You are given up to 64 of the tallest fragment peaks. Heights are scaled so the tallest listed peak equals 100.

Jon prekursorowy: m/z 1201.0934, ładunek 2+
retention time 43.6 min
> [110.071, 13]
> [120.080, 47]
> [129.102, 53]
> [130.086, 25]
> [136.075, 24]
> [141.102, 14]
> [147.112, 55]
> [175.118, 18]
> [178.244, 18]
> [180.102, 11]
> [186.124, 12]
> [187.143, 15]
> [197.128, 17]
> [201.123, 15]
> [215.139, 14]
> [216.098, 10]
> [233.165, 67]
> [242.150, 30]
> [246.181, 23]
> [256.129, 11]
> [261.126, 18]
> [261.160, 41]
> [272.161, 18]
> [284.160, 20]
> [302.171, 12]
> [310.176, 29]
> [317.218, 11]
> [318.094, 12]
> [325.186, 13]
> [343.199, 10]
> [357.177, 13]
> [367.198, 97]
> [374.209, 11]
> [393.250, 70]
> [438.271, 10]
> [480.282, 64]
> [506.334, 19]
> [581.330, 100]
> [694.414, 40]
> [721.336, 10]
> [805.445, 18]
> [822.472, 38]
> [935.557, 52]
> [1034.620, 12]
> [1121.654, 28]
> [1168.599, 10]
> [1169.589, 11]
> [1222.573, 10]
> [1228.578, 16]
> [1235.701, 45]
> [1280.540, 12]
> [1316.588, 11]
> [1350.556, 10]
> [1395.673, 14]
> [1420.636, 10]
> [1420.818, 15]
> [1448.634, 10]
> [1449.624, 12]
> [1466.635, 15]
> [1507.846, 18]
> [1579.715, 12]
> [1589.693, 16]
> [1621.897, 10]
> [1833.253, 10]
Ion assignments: 120.08 (F immonium) | 129.10 (y1-H2O) | 130.09 (y1-NH3) | 136.08 (Y immonium) | 147.11 (y1) | 187.14 (internal IT-CO) | 197.13 (internal IT-H2O) | 215.14 (internal IT) | 233.17 (a2) | 242.15 (internal LQ) | 261.16 (b2) | 272.16 (internal TLG) | 310.18 (y2) | 318.09 (internal DDS) | 325.19 (internal QIT-H2O) | 343.20 (internal QIT) | 367.20 (y3) | 480.28 (y4) | 581.33 (y5) | 694.41 (y6) | 805.45 (y7-NH3) | 822.47 (y7) | 935.56 (y8) | 1034.62 (y9) | 1121.65 (y10) | 1235.70 (y11) | 1280.54 (b11) | 1350.56 (b12-NH3) | 1420.82 (y12) | 1448.63 (b13-H2O) | 1449.62 (b13-NH3) | 1466.64 (b13) | 1507.85 (y13) | 1579.72 (b14) | 1621.90 (y14)
Possible identities:
1. FIDDSDSNSK[Carbamidomethyl]NSVLQITLGYK | 90%
Modifications: carbamidomethylation on K10; Chemical formula: C104H165N27O38; Monoisotopic mass: 2400.1809 Da; Precursor error: -3.6 ppm; Backbone bonds with an ion: 15 of 20; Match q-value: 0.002; Organism: Prevotella intermedia; Measured neutral mass: 2400.172 Da

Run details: Taxonomy: Prevotella intermedia ATCC 25611 = DSM 20706. The sample: strain: ATCC 25611; medium: brain-heart infusion and tryptic soy broth with hemin, vitamin K and cysteine; time: 24 h growth. The proteins underwent trypsin digestion. Instrument: Orbitrap Fusion Lumos.